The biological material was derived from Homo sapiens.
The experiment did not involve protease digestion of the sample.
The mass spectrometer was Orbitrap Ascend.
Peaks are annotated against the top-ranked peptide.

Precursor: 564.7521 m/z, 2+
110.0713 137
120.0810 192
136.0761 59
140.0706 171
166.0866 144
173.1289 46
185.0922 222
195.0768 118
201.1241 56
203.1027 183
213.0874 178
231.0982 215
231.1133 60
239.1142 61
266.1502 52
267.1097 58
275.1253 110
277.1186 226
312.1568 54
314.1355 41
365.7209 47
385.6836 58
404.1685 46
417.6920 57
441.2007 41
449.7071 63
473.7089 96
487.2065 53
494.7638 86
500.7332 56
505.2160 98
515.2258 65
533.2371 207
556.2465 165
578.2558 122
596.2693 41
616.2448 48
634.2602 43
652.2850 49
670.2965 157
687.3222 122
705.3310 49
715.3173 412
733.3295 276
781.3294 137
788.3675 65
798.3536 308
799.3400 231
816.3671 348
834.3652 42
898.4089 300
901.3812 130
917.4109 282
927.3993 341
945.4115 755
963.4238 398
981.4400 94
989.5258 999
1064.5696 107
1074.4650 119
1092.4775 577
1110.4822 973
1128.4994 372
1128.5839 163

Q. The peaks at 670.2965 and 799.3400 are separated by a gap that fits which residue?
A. It works out to 129.0435, which fits glutamate (E) (residue mass 129.0426).

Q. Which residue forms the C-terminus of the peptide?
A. F, that is, phenylalanine.

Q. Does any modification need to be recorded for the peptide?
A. Modifications to report: none.

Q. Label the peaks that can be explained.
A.
m/z 166.0866: y1
m/z 533.2371: y4
m/z 670.2965: y5
m/z 799.3400: y6
m/z 898.4089: y7
m/z 449.7071: y7(2+)
m/z 231.0982: b2
m/z 596.2693: b5
m/z 733.3295: b6
m/z 417.6920: b7(2+)
m/z 963.4238: b8
m/z 277.1186: y2-18
m/z 515.2258: y4-18
m/z 652.2850: y5-18
m/z 781.3294: y6-18
m/z 981.4400: y8-18
m/z 213.0874: b2-18
m/z 312.1568: b3-18
m/z 441.2007: b4-18
m/z 578.2558: b5-18
m/z 715.3173: b6-18
m/z 816.3671: b7-18
m/z 945.4115: b8-18
m/z 203.1027: a2
m/z 705.3310: a6
m/z 1128.4994: parent
m/z 173.1289: TV-28 internal
m/z 201.1241: TV internal
m/z 239.1142: HT internal
m/z 267.1097: EH internal
m/z 275.1253: HH internal
m/z 404.1685: EHH internal
m/z 505.2160: EHHT internal
m/z 110.0713: imm. H
m/z 120.0810: imm. F

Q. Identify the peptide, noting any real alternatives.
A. ETVEHHTEF, probability 0.99

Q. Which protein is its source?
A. Peroxisomal targeting signal 2 receptor (PEX7, O00628), residues 280 to 288.

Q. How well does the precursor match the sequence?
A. Expected m/z 564.7515; deviation +1.1 ppm.

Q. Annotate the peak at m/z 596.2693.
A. Peak m/z 596.2693 -> b5: the first 5 residues (ETVEH), charge 1+.

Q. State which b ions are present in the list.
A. b2, b5, b6, b7 and b8.